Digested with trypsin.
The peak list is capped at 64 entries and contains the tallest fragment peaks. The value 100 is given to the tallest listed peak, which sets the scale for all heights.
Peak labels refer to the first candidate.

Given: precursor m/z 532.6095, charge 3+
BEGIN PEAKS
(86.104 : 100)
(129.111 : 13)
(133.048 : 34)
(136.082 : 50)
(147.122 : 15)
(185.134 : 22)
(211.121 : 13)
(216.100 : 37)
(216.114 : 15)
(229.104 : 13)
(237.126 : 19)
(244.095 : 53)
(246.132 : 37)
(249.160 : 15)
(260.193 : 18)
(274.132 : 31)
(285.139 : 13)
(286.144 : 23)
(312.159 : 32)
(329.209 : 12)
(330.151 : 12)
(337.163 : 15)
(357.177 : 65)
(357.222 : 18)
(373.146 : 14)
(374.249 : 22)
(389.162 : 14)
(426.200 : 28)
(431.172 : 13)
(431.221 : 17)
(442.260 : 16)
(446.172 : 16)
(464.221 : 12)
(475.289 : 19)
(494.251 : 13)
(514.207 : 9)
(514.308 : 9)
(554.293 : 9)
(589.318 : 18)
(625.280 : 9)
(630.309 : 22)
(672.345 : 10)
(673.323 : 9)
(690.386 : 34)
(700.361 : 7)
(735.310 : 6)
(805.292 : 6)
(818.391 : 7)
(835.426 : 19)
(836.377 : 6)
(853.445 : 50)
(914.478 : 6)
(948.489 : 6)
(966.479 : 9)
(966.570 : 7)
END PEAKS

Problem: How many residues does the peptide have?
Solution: It contains 14 residues.

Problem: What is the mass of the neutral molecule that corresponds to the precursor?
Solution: The m/z less the proton mass (1.00728), all multiplied by 3, is 1594.807 Da.

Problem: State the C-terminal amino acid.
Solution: Lysine, written K.

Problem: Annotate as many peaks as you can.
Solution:
185.134,b2
244.095,int. AGD
260.193,y2
286.144,int. GDL
357.177,b4
357.222,y3-NH3
374.249,y3
446.172,int. GDLC(cam)
475.289,y4
589.318,y5
630.309,b6
672.345,y6-H2O
690.386,y6
835.426,y7-H2O
853.445,y7
948.489,y8-H2O

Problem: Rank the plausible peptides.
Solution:
- IAGDLC(cam)IYTNTNIK (99%)

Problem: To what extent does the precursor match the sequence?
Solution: The expected m/z is 532.6081, making the error +2.6 ppm.

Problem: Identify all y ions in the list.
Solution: y2, y3, y4, y5, y6 and y7.

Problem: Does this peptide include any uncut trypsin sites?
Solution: It has none.

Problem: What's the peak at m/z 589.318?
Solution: It is y5 at m/z 589.318: the last 5 residues (NTNIK), charge 1+.